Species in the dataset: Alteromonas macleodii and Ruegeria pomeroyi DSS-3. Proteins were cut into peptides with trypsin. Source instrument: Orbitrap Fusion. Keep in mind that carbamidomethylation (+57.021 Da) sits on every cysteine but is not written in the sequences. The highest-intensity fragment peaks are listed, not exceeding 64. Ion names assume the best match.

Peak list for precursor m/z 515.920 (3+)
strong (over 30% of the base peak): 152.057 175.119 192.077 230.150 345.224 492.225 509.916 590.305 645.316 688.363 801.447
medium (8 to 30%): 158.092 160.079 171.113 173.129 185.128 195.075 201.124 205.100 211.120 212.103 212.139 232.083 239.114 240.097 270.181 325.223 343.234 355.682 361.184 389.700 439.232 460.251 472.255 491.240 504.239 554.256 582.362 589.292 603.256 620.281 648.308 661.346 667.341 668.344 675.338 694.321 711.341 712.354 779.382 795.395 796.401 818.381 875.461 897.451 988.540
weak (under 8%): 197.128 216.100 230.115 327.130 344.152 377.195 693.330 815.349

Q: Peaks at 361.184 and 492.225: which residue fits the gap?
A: The match is methionine (M): gap 131.041, residue mass 131.040.

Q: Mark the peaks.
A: y1 +R = 175.119; y3 +AD = 361.184; y4 +M = 492.225; y5 +Q = 620.281; y7 +PT = 818.381; y11^2+ = 645.316; b3 +QQS = 344.152; y1-NH3 = 158.092; y5-NH3 = 603.256; b2-H2O = 239.114; b2-NH3 = 240.097; b3-NH3 = 327.130; b4-H2O = 439.232; b6-NH3 = 711.341; b6-H2O^2+ = 355.682; precursor-H2O^3+ = 509.916

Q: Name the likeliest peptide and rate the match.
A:
- QQSLRDPTQMADR - almost certain
Likely interfering peptide: GDEKAADQAAVNAMR/3 at m/z 516.25, with y3 = 377.195; y4 = 491.240; y5 = 590.305; y6 = 661.346; b8 = 815.349